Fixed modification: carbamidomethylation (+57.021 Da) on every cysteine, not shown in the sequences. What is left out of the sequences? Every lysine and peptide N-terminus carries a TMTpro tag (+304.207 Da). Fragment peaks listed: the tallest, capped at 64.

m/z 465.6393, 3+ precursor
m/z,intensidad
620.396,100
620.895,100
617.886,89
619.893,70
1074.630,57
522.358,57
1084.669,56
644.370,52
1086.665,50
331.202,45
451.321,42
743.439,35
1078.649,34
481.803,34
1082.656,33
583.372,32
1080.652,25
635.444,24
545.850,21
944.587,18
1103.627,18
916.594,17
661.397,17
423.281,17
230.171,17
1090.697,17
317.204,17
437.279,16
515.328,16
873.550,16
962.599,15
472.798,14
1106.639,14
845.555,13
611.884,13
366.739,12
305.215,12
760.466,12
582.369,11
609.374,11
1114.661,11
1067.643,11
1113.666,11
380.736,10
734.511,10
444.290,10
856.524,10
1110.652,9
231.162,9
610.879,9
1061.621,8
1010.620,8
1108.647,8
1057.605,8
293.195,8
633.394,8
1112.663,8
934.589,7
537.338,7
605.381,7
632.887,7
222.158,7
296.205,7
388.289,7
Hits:
1. RAEVLAK (75%)
2. RAEVIAK (20%)
Matched peaks (first sequence): 522.36 y2 | 644.37 b3-NH3 | 331.20 b3 2+ | 451.32 y1 | 743.44 b4-NH3 | 635.44 y3 | 944.59 b6 | 916.59 a6 | 661.40 b3 | 437.28 b5 2+ | 515.33 b2-NH3 | 873.55 b5 | 472.80 b6 2+ | 845.56 a5 | 305.22 cleaved tag | 760.47 b4 | 380.74 b4 2+ | 734.51 y4 | 856.52 b5-NH3 | 231.16 b1 2+ | 934.59 y6

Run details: Species sampled: Mus musculus. Sample details: material: heart. Digested with trypsin. Note that the data were acquired on Orbitrap Fusion Lumos with HCD fragmentation.